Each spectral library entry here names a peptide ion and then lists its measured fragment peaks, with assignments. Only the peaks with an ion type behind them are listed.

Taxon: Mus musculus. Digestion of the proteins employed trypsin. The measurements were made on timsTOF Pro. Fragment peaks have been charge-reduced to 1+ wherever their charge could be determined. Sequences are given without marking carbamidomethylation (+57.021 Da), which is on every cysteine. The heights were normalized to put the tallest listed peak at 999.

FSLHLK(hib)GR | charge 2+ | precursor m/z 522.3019
348.711 32 y5^2
446.272 40 y3
485.253 22 b4
559.354 121 y4
696.413 155 y5
809.495 88 y6
812.454 14 b6
896.533 76 y7
1043.599 999 p
Match confidence: high, 90%